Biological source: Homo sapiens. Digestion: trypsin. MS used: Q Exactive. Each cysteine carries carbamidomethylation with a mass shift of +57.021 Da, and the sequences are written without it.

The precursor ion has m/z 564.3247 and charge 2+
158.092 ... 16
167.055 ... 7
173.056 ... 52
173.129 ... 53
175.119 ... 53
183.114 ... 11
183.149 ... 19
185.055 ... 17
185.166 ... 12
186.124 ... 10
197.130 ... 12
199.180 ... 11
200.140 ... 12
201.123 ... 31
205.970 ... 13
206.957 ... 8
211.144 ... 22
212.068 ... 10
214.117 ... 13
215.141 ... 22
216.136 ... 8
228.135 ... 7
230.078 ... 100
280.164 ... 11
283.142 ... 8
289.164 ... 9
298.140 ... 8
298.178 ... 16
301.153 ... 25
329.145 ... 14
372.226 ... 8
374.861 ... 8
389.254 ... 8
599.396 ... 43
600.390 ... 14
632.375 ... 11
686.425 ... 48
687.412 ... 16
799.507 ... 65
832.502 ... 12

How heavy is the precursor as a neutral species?
That works out to 1126.635 Da: (m/z − 1.00728) × 2.

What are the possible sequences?
DGGVLSPILTR (0.99)

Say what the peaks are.
175.119 y1 | 389.254 y3 | 599.396 y5 | 686.425 y6 | 799.507 y7 | 173.056 b2 | 230.078 b3 | 329.145 b4 | 158.092 y1-NH3 | 372.226 y3-NH3 | 212.068 b3-H2O | 301.153 a4 | 173.129 internal LS-CO | 183.114 internal LS-H2O | 183.149 internal PI-CO | 197.130 internal LT-H2O | 201.123 internal LS | 211.144 internal PI | 215.141 internal LT | 298.178 internal LSP

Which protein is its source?
Mesoderm-specific transcript homolog protein (MEST, Q5EB52), residues 196 to 206.

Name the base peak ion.
Peak m/z 230.078 -> b3: the first 3 residues (DGG), charge 1+.